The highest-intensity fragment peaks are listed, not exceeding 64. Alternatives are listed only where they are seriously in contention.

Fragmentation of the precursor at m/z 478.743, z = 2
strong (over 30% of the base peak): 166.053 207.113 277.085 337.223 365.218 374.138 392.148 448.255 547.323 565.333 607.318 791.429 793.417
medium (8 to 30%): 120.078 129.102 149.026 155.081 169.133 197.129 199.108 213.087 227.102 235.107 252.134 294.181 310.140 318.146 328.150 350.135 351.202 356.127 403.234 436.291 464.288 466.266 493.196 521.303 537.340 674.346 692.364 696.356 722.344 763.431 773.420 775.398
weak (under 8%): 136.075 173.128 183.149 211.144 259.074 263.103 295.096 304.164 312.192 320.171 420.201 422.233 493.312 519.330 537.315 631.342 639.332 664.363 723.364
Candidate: VPGPLTPEM[Oxidation], probability 98%
Chemical formula: C42H69N9O14S; Monoisotopic mass: 955.4685 Da; Intensity explained: 52%; Cleavages seen: 6 of 8; Source protein: tRNA endonuclease ANKZF1 (ANKZF1, Q9H8Y5); Residues: 602-610; Protein's organism: Homo sapiens; Neutral mass: 955.471 Da; Residues the ladder does not order: V1-P2, G3-P4
Fragment annotation:
ion	m/z
y1	166.053
a2	169.133
b2	197.129
int(PGP)	252.134
y2-H2O	277.085
int(PLT-H2O)	294.181
y2	295.096
int(PLT)	312.192
y3-CH4SO	328.150
b4	351.202
int(PGPL)	365.218
y3-H2O	374.138
y3	392.148
a5	436.291
b5	464.288
int(PGPLT)	466.266
y4	493.196
a6	537.340
b6-H2O	547.323
b6	565.333
y6-CH4SO	639.332
y7-CH4SO	696.356
a8	763.431
b8-H2O	773.420
b8	791.429

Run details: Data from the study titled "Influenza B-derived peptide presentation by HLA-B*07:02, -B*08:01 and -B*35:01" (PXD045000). This sample is of Homo sapiens origin. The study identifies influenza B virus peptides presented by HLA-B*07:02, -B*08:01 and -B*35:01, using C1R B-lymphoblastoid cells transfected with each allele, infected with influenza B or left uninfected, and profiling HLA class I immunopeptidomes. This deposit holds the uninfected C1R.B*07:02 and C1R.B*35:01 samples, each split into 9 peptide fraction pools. Experimental condition: strain: C1R.B*35:01; material: B-lymphoblastoid cells; genotype: transfected with HLA-B*35:01; treatment: uninfected; extract: HLA class I peptides immunopurified with W6/32 antibody; fraction: pool 7. Data were acquired on peptides that had not been treated with a protease. The instrument used was Q Exactive.